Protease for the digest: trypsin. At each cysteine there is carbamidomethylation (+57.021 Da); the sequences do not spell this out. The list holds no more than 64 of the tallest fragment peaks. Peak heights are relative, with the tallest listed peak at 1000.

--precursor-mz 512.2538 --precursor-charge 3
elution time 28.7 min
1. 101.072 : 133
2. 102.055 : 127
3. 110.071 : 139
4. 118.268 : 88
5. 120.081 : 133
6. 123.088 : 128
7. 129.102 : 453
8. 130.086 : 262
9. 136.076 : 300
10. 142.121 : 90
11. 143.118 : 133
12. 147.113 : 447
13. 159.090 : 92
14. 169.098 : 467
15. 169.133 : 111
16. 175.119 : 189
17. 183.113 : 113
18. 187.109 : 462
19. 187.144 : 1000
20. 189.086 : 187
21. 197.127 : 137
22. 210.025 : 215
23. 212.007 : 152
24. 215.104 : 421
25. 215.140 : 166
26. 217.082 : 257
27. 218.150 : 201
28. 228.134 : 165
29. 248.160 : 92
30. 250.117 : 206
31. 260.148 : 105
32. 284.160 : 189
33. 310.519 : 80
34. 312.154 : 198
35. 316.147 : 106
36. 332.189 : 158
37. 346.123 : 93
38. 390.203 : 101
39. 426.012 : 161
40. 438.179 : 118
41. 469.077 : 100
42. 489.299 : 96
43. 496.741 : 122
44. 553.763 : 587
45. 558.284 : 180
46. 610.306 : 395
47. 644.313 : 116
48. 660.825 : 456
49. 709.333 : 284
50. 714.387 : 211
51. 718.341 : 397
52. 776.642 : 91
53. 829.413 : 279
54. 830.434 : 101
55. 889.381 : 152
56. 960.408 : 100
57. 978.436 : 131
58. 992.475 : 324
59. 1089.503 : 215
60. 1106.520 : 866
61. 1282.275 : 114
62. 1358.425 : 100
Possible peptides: not identified
Measured neutral mass: 1533.740 Da